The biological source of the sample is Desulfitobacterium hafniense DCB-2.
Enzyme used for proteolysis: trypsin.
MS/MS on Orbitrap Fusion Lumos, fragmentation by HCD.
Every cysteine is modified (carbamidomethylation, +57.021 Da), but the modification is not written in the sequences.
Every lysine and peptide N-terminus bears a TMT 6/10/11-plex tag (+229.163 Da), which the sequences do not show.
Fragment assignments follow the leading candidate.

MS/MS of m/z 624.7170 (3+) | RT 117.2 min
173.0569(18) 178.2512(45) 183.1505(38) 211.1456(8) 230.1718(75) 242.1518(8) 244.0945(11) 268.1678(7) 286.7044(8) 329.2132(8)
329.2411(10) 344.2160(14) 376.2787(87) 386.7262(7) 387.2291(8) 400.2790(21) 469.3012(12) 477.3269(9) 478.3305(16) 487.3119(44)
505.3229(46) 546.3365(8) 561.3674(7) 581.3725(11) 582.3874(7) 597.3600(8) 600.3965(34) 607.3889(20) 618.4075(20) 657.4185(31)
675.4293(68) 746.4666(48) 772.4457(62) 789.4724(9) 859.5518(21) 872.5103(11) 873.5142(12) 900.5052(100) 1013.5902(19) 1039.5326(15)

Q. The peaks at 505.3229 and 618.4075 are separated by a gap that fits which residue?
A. Peak-to-peak difference 113.0846; matches leucine or isoleucine (L/I), residue mass 113.0841.

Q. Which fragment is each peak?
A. y1 +K 376.2787; y2 +E 505.3229; y3 +L 618.4075; y4 +G 675.4293; y5 +A 746.4666; y6 +L 859.5518; b1 +V 329.2411; b2 +A 400.2790; b3 +S 487.3119; b4 +L 600.3965; b5 +G 657.4185; b6 +D 772.4457; b7 +Q 900.5052; b8 +I 1013.5902; y4-H2O 2+ 329.2132; b3-H2O 469.3012; b4-H2O 582.3874; a7 872.5103; GD internal 173.0569; QI internal 242.1518; DQ internal 244.0945; whole tag 230.1718; a7 13C 873.5142

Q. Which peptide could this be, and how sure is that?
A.
1. VASLGDQILAGLEK (secure)

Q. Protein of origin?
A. Polyphosphate kinase (ppk, B8FS05), residues 59 to 72.

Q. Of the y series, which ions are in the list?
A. y1, y2, y3, y4, y5 and y6.

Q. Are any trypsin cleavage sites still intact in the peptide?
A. Count: 0.

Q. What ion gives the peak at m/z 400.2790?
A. You are looking at b2 at m/z 400.2790, which corresponds to the first 2 residues (VA), charge 1+.